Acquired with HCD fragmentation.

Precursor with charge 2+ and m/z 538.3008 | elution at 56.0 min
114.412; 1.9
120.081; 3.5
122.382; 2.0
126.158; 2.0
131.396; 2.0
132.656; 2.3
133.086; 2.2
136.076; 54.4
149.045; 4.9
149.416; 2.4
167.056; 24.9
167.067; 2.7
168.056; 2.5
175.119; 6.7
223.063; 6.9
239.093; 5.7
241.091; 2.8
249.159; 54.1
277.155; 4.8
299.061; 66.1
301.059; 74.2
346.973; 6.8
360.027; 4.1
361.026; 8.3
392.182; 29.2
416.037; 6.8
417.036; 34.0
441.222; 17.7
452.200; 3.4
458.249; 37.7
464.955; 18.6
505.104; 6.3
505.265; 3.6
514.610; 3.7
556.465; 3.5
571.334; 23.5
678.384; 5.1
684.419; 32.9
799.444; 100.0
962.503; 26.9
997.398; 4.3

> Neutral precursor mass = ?
Computed: 1074.587 Da. Method: (m/z − 1.00728) × 2.

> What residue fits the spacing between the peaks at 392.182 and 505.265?
Gap: 113.083 | Match: leucine or isoleucine (L/I) | Residue mass: 113.084

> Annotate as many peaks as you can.
y6 (799.444); Y immonium (136.076); a2 (249.159); y3 (458.249); y5 (684.419); b3 (392.182); y7 (962.503); y4 (571.334); y3-NH3 (441.222); y1 (175.119); b2 (277.155); b4 (505.265)

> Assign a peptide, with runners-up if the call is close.
IYDILPWR
Probability: 99%

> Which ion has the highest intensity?
What appears at m/z 799.444 is y6, namely the last 6 residues (DILPWR), charge 1+.

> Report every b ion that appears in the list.
b2, b3 and b4.

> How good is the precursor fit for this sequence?
The calculated value is m/z 538.3004, and the resulting error is +0.8 ppm.